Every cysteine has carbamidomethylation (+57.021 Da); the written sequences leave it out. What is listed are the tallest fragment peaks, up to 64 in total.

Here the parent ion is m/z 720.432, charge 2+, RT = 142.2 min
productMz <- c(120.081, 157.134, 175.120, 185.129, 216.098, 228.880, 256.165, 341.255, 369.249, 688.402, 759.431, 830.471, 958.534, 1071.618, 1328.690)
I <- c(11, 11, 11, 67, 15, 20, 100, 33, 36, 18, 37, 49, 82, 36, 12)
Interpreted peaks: {"175.120": "y1", "688.402": "y6", "759.431": "y7", "830.471": "y8", "958.534": "y9", "1071.618": "y10", "185.129": "b2", "256.165": "b3", "369.249": "b4", "157.134": "a2", "341.255": "a4"}
Best hit: LAALLQAAALELSR
Certainty: near certain, 99%
Alternative assignments: none found
Modifications: none; Elemental formula: C64H114N18O19; Theoretical neutral mass: 1438.8508 Da; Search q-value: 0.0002; Protein's organism: Caenorhabditis elegans

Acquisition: Organism of origin: Caenorhabditis elegans. Conditions of this sample: material: whole animals, neuronal proteins labelled by TurboID; genotype: pkc-1(nj3) loss of function; pan-neuronal TurboID; time: young adult; extract: streptavidin-enriched proteins, total peptides. The sample was digested using trypsin. The fragmentation method was HCD, and the measurements were made on Q Exactive HF.